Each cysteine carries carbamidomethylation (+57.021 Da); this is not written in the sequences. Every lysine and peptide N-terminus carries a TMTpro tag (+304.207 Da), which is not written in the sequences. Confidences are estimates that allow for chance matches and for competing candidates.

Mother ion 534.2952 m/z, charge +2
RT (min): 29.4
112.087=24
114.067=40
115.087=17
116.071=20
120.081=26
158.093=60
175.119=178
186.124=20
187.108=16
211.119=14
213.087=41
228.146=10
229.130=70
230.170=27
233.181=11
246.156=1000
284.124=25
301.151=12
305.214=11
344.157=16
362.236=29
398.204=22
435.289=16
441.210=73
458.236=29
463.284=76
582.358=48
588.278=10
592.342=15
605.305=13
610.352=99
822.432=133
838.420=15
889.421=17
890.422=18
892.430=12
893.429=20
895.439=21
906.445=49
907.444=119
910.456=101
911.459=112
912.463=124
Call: GTFPDAR
Match probability: 0.98
Other contenders: none in contention
Modified residues: only the fixed ones | Calculated mass: 1066.5732 Da | Intensity explained: 71% | Bonds covered: 5 of 6 | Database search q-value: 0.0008 | From protein: Non-POU domain-containing octamer-binding protein (NONO, Q15233) | Location: 372-378 | Precursor neutral mass: 1066.576 Da
Matched peaks: 175.119 [y1] | 246.156 [y2] | 458.236 [y4] | 605.305 [y5] | 362.236 [b1] | 463.284 [b2] | 610.352 [b3] | 822.432 [b5] | 158.093 [y1-NH3] | 228.146 [y2-H2O] | 229.130 [y2-NH3] | 344.157 [y3-NH3] | 441.210 [y4-NH3] | 588.278 [y5-NH3] | 592.342 [b3-H2O] | 435.289 [a2] | 582.358 [a3] | 213.087 [int(PD)] | 284.124 [int(PDA)] | 112.087 [imm. R-NH3] | 120.081 [imm. F] | 305.214 [cleaved tag]

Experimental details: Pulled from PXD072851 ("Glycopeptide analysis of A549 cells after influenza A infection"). Sample details: organism: Homo sapiens; influenza A virus; strain: A549; material: cells; fraction: F14. The proteins underwent trypsin digestion. Frag. method: HCD.